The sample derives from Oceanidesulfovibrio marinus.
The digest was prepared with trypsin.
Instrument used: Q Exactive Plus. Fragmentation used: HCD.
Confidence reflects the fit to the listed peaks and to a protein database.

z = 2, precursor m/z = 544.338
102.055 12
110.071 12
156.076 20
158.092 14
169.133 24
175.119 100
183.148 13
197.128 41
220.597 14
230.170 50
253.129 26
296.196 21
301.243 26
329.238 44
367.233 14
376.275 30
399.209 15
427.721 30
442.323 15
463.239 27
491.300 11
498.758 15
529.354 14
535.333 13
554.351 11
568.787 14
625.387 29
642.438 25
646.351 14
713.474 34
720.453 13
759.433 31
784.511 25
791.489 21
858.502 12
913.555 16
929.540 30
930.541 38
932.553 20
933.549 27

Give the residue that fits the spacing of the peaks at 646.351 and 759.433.
Observed 113.082, residue mass 113.084, matched to leucine or isoleucine (L/I).

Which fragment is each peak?
mz,ion
175.12,y1
646.35,y6
759.43,y7
329.24,b1
442.32,b2
529.35,b3
642.44,b4
713.47,b5
784.51,b6
913.56,b7
158.09,y1-NH3
301.24,a1
535.33,precursor-H2O++
102.06,immonium E
230.17,intact tag

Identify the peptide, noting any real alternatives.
{"(+229.16)-VLSLAAER": "99%"}